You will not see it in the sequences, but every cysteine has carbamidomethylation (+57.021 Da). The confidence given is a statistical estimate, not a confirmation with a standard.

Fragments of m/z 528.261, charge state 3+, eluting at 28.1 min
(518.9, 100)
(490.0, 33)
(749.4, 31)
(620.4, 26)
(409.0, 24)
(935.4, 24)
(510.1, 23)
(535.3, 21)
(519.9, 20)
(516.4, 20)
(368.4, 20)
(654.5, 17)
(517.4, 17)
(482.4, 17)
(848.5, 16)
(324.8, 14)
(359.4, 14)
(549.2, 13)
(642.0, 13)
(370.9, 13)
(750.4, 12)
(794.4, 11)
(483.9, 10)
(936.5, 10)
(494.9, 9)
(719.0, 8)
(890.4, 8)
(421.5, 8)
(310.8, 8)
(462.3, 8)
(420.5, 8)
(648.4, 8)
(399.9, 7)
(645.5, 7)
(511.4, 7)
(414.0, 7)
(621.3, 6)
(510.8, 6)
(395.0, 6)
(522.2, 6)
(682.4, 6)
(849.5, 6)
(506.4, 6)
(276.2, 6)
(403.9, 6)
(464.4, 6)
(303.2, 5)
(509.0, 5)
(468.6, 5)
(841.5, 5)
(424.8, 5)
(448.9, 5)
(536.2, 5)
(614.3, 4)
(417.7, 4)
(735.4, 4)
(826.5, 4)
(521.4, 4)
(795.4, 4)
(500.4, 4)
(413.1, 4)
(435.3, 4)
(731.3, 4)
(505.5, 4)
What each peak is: {"y2+": 276.2, "y4+": 462.3, "y5+": 549.2, "y7+": 749.4, "y8+": 848.5, "y8++": 424.8, "y9+": 935.4, "y12++": 642.0, "y14+++": 490.0, "b5+": 535.3, "b6+": 648.4, "b6++": 324.8, "b7+": 735.4, "b7++": 368.4, "b8++": 417.7, "b9++": 482.4, "b13++": 654.5, "b14++": 719.0, "y7-H2O+": 731.3, "b7-H2O++": 359.4, "b8-H2O++": 409.0, "y6+ or a6+": 620.4, "b5+ isotope": 536.2, "y7+ isotope": 750.4, "y8+ isotope": 849.5, "y9+ isotope": 936.5}
Putative peptide: N[+0.9840]GKPHISVEASGEEK - 95%
Chemical formula: C66H107N19O26
Theoretical neutral mass: 1581.7635 Da
Bond coverage: 11 of 14
Protein: Endoplasmic reticulum chaperone BIP (GRP78, Q75W49)
Measured neutral mass: 1581.761 Da

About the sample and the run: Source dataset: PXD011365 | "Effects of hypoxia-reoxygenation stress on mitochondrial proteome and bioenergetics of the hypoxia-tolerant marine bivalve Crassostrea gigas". Sample origin: Magallana gigas. Conditions of this sample: material: gill mitochondria; extract: phosphoprotein-enriched mitochondrial proteins. The digesting enzyme was trypsin. Fragmented by CID. Expect fragment mass errors of up to 0.5 m/z.